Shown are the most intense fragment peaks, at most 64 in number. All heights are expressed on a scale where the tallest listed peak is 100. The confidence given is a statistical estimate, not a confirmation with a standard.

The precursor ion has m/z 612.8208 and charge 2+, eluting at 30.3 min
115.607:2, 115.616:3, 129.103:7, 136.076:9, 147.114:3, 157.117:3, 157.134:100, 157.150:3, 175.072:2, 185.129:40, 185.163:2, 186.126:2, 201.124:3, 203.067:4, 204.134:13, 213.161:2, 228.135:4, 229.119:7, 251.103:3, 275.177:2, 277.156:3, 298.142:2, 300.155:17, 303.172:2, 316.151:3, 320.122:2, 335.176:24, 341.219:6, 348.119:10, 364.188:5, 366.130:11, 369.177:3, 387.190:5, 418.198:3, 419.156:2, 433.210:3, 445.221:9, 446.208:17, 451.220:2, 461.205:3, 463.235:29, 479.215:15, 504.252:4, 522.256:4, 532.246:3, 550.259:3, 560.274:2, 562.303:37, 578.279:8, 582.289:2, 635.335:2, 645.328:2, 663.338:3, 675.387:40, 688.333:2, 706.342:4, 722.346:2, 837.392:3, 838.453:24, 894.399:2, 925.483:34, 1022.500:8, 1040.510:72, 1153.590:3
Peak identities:
* 129.103 = y1-H2O
* 136.076 = imm. Y
* 147.114 = y1
* 157.134 = a2
* 175.072 = internal DS-CO
* 185.129 = b2
* 186.126 = y2-H2O
* 201.124 = internal LD-CO
* 203.067 = internal DS
* 204.134 = y2
* 213.161 = internal LV
* 228.135 = internal VQ
* 229.119 = internal LD
* 251.103 = internal SY
* 277.156 = internal YL
* 298.142 = internal LDS-H2O
* 300.155 = b3
* 316.151 = internal LDS
* 335.176 = y3
* 341.219 = internal LVQ
* 348.119 = internal DSY-H2O
* 364.188 = internal SYL
* 366.130 = internal DSY
* 369.177 = b4-H2O
* 387.190 = b4
* 445.221 = y4-H2O
* 446.208 = y4-NH3
* 463.235 = y4
* 479.215 = internal LDSY
* 522.256 = a5
* 532.246 = b5-H2O
* 550.259 = b5
* 562.303 = y5
* 645.328 = b6-H2O
* 663.338 = b6
* 675.387 = y6
* 838.453 = y7
* 925.483 = y8
* 1022.500 = y9-H2O
* 1040.510 = y9
* 1153.590 = y10
Candidate: ALDSYLVQMGK - 0.99
PTMs: none
Monoisotopic mass: 1223.6220 Da
Error: +4.1 ppm
Share of listed intensity explained: 91%
Cleavages seen: 10 of 10
Protein: A-type ATP synthase subunit C (atpC, Q6LYE9)
Taxon: Methanococcus maripaludis
Precursor neutral mass: 1223.627 Da
Stretches of unproven order: none

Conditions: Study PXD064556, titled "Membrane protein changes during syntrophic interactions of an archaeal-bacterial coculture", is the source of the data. Species listed for the study: Nitratidesulfovibrio vulgaris str. Hildenborough and Methanococcus maripaludis S2. Experimental condition: treatment: monoculture; material: whole cells; medium: CCMA medium, anaerobic, 37 °C; time: stationary phase. Peptides were produced with trypsin as the protease. Acquisition: HCD on Orbitrap Exploris 480.